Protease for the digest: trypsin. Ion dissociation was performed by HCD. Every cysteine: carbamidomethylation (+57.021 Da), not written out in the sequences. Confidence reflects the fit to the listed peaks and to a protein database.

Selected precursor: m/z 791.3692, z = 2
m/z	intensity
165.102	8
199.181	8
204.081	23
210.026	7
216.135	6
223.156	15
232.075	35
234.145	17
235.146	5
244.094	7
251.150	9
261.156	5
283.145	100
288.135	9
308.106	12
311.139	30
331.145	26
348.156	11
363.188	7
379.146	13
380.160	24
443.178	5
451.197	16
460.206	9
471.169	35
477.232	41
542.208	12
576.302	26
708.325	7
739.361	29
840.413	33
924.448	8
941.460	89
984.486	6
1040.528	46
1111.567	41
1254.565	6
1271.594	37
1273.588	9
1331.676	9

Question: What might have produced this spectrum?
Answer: YFCAVTTYVNESK
Chance of being right: 0.99

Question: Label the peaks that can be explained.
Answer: 283.145 is a2, 941.460 is y8, 1040.528 is y9, 477.232 is y4, 1111.567 is y10, 1271.594 is y11, 471.169 is b3, 232.075 is int(CA), 840.413 is y7, 311.139 is b2, 739.361 is y6, 576.302 is y5, 331.145 is int(CAV), 204.081 is int(CA-28), 234.145 is y2, 379.146 is int(FCA), 542.208 is b4, 308.106 is int(FC), 460.206 is y4-17, 363.188 is y3, 244.094 is int(NE), 216.135 is y2-18, 1254.565 is y11-17, 443.178 is a3

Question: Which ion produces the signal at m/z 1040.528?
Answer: The m/z 1040.528 peak is y9, meaning the last 9 residues (VTTYVNESK), charge 1+.